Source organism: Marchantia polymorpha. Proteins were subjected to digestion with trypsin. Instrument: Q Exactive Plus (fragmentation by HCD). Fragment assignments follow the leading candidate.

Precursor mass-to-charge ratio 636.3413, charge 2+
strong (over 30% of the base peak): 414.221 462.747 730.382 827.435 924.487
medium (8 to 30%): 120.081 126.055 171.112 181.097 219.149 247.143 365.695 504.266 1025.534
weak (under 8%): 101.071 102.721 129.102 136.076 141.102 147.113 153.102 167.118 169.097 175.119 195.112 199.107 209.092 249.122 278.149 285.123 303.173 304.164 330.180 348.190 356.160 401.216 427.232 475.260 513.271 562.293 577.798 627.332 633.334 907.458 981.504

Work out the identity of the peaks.
175.12 (y1 +R), 303.17 (y2 +Q), 475.26 (y4 +AT), 562.29 (y5 +S), 633.33 (y6 +A), 730.38 (y7 +P), 365.70 (y7(2+)), 827.44 (y8 +P), 414.22 (y8(2+)), 924.49 (y9 +P), 462.75 (y9(2+)), 1025.53 (y10 +T), 513.27 (y10(2+)), 247.14 (b2 +VF), 348.19 (b3 +T), 907.46 (y9-NH3), 504.27 (y10-H2O(2+)), 577.80 (y11-H2O(2+)), 330.18 (b3-H2O), 427.23 (b4-H2O), 219.15 (a2), 627.33 (p-H2O(2+)), 141.10 (int PA-CO), 167.12 (int PP-CO), 169.10 (int PA), 171.11 (int TP-CO), 181.10 (int TP-H2O), 195.11 (int PP), 199.11 (int TP), 249.12 (int FT), 101.07 (immonium Q), 120.08 (immonium F)

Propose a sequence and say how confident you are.
VFTPPPASATQR
Conf.: 99%

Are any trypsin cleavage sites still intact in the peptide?
None present.

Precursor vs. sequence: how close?
The error is +0.8 ppm, given a calculated m/z of 636.3408.

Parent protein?
Lipoxygenase (AXG93_4776s1460, A0A176VTP0), residues 591 to 602.